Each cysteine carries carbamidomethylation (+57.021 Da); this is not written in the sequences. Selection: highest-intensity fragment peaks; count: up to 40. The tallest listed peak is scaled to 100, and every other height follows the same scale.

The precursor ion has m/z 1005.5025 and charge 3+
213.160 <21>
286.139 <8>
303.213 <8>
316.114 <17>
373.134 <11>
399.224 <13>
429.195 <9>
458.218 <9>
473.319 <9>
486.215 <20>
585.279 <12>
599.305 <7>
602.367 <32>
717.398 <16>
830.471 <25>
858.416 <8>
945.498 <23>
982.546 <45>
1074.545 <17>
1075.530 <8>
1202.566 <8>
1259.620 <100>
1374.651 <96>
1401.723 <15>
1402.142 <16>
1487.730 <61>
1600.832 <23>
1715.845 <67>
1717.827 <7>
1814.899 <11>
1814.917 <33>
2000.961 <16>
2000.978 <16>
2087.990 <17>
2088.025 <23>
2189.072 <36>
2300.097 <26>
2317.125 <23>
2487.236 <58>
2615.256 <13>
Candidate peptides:
1. LVDAEGLQTSWVDLLDGQEDIDEAVKR	99%
Modifications: none
Elemental formula: C130H208N34O48
Monoisotopic mass: 3013.4880 Da
Precursor error: -0.8 ppm
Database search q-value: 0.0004
Neutral mass: 3013.486 Da
Stretches of unproven order: L1-V2, D3-A4, G6-L7, G17-Q18, A24-V25, K26-R27
Peak annotations:
- y(11), 1259.620
- y(12), 1374.651
- y(15), 1715.845
- y(13), 1487.730
- y(22), 2487.236
- y(19), 2189.072
- y(16), 1814.917
- y(5), 602.367
- y(20)-NH3, 2300.097
- y(7), 830.471
- y(18), 2088.025
- y(8), 945.498
- y(20), 2317.125
- y(14), 1600.832
- b(2), 213.160
- int. DAE, 316.114
- y(9), 1074.545
- y(17), 2000.978
- y(6), 717.398
- b(4), 399.224
- int. QED, 373.134
- y(4), 473.319
- int. IDEA, 429.195
- int. VDA, 286.139
- y(15)++, 858.416
- y(2), 303.213

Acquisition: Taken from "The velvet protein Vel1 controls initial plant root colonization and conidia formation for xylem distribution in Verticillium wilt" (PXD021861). Derived from Verticillium dahliae JR2. Experimental condition: strain: JR2; material: mycelium; medium: potato dextrose medium; time: 72 h growth; extract: GFP-Trap affinity pull-down. Proteins were cut into peptides with trypsin. The measurements were made on Q Exactive HF. Processing: isotope clusters collapsed and converted to charge 1; other peaks left as measured.